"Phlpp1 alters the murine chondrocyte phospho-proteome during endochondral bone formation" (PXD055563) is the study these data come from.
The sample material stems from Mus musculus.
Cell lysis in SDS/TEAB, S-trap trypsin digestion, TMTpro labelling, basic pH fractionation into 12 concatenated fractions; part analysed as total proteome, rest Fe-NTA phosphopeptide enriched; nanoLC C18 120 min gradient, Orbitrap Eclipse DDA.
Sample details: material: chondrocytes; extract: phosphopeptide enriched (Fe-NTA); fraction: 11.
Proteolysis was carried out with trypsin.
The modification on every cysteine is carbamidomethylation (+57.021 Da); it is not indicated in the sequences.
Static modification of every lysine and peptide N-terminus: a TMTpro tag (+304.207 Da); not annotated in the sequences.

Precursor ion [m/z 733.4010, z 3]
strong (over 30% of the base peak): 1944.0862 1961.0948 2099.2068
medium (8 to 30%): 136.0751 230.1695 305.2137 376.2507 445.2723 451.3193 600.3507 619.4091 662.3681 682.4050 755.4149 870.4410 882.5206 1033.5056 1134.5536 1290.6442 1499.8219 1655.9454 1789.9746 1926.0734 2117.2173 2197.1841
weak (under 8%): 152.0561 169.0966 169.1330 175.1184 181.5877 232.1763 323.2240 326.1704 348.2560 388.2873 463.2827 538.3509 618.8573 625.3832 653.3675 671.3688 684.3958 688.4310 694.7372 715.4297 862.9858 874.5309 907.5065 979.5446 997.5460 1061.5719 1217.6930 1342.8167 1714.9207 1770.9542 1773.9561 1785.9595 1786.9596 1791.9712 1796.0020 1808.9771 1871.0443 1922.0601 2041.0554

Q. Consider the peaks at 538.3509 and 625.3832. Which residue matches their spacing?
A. gap=87.0323; residue=serine (S); residue mass=87.0320

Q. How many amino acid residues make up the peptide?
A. It contains 12 residues.

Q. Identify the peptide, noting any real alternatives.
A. AS(+79.97)PEKDSLGSSK
Chance of being right: 99%

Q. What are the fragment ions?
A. b2-H3PO4 at 445.27, y10 at 1655.95, y1 at 451.32, intact tag at 305.21, y4 at 682.41, y6 at 882.52, b1 at 376.25, y2 at 538.35, y7 at 997.55, y3 at 625.38, a1 at 348.26, y8 2+ at 715.43, y11-H3PO4 2+ at 862.99, y7-H2O at 979.54, b7-H3PO4 2+ at 653.37, b4-H3PO4 at 671.37